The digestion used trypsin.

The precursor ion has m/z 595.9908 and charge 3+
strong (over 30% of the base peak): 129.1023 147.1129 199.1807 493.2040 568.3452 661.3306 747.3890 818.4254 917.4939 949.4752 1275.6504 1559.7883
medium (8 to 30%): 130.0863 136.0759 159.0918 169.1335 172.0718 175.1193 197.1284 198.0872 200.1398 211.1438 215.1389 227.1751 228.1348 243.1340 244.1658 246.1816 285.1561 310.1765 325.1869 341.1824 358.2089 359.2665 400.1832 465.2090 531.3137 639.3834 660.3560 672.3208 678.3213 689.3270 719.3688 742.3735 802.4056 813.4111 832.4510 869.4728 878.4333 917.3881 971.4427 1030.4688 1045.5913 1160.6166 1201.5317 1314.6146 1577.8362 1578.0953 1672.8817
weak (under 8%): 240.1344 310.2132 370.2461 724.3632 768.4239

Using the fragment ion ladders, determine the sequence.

Precursor record: m/z 595.9908 | charge 3+ | neutral mass 1784.951 Da.

y series (read from the C-terminus; start 19.018, water plus a proton):
y1 147.1129: +128.0951 = K
y2 246.1816: +99.0687 = V
y3 359.2665: +113.0849 = L/I
y5 531.3137: +172.0472 = a gap that fits D + G (order open)
y6 660.3560: +129.0423 = E
y7 747.3890: +87.0330 = S
y8 818.4254: +71.0364 = A
y9 917.4939: +99.0685 = V
y10 1045.5913: +128.0974 = K
y11 1160.6166: +115.0253 = D
y12 1275.6504: +115.0338 = D
y ion 1559.7883: +284.1379 = a gap that fits F + H (order open)
y ion 1672.8817: +113.0934 = L/I
Beyond the last y ion, up to the whole peptide (MH+): 113.08 = L/I

b ions: N-terminus first, starting mass one proton (1.007):
b2 227.1751: +226.1678 = possibly L/I + L/I
b ion 869.4728: +642.2977 = a gap, not read here

So far the sequence reads LL(284.1379 Da)DDKVASE(172.0472 Da)LVK, with masses in place of the unread parts. I and L are not distinguished.

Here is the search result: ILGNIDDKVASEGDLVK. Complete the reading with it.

Gap 284.1379 -> GNI (284.148)
Gap 172.0472 -> GD (172.048)
The whole peptide comes to 1784.952 Da, against 1784.951 measured.

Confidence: high
Fragment ions: 129.1023 (y(1)-H2O); 130.0863 (y(1)-NH3); 147.1129 (y(1)); 172.0718 (int. GN); 199.1807 (a(2)); 200.1398 (int. NI-CO); 227.1751 (b(2)); 228.1348 (int. NI); 246.1816 (y(2)); 285.1561 (int. LGN); 359.2665 (y(3)); 400.1832 (int. GNID); 531.3137 (y(5)); 660.3560 (y(6)); 747.3890 (y(7)); 818.4254 (y(8)); 869.4728 (b(8)); 917.4939 (y(9)); 1045.5913 (y(10)); 1160.6166 (y(11)); 1275.6504 (y(12)); 1559.7883 (y(15)); 1672.8817 (y(16))